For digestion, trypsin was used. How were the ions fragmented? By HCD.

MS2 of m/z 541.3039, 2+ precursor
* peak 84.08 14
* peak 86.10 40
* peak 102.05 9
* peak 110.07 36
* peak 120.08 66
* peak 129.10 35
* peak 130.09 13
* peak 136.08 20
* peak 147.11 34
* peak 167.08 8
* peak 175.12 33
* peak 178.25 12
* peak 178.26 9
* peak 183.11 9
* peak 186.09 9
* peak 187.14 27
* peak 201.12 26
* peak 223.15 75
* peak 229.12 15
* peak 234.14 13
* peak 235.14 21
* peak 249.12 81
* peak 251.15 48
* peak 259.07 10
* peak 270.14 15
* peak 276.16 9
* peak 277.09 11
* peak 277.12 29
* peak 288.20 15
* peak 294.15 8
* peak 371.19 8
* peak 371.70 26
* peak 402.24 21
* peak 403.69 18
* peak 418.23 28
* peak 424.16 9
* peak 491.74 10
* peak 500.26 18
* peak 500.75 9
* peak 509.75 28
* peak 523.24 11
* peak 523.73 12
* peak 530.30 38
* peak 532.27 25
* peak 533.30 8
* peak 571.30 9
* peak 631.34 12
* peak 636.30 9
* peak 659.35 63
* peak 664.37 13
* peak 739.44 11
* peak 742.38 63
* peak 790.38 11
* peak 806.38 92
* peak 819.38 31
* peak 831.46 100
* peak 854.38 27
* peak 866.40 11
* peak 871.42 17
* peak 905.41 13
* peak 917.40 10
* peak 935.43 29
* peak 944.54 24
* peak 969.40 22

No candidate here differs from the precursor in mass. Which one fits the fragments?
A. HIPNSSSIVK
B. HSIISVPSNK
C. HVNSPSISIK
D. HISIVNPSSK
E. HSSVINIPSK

Answer: D, HISIVNPSSK. Tally of matched b and y ions: 4 for A, 3 for B, 2 for C, 9 for D and 3 for E.

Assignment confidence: 99%
Matched peaks: 831.46 -> y(8), 223.15 -> a(2), 251.15 -> b(2), 86.10 -> immonium L/I, 110.07 -> immonium H, 129.10 -> y(1)-H2O, 147.11 -> y(1), 418.23 -> y(4), 532.27 -> y(5), 944.54 -> y(9), 84.08 -> immonium K-NH3, 664.37 -> b(6), 234.14 -> y(2), 130.09 -> y(1)-NH3, 631.34 -> y(6)